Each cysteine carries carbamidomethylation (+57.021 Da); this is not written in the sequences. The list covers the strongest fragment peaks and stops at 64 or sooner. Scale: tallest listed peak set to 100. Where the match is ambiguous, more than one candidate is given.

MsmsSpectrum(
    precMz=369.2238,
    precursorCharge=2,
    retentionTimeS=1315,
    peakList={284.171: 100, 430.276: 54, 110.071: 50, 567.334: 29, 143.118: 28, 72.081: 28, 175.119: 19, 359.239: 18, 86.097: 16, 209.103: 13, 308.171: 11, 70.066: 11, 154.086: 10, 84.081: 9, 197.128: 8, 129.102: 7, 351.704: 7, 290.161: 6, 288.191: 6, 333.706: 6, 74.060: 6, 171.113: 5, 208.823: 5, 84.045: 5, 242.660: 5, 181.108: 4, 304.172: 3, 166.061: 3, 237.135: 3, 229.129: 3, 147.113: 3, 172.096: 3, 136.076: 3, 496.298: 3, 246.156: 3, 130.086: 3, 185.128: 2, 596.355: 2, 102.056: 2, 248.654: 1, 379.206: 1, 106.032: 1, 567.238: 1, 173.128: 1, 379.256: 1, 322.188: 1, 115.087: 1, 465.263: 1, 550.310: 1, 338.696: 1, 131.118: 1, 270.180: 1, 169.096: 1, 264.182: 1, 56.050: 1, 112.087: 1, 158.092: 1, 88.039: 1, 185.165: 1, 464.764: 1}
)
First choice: AVHALAR - very strong
Mods: none
Elemental formula: C32H56N12O8
Precursor mass error: -1.8 ppm
Intensity explained: 77%
Cleavages seen: 6 of 6
Observed mass: 736.433 Da
Annotated peaks: y1 175.119 | y2 246.156 | y3 359.239 | y4 430.276 | y5 567.334 | y5^2+ 284.171 | y6^2+ 333.706 | b2 171.113 | b3 308.171 | b4 379.206 | y1-NH3 158.092 | y2-NH3 229.129 | y5-NH3 550.310 | b3-H2O 290.161 | a2 143.118 | internal HA-CO 181.108 | internal AL 185.128 | internal HA 209.103 | internal VH 237.135 | internal HAL 322.188 | immonium V 72.081 | immonium L/I 86.097 | immonium H 110.071 | immonium R-NH3 112.087

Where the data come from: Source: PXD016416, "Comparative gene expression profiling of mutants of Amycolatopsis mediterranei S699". The sample analysed here came from Amycolatopsis mediterranei S699. The peptides result from digestion with trypsin. The instrument used was Q Exactive.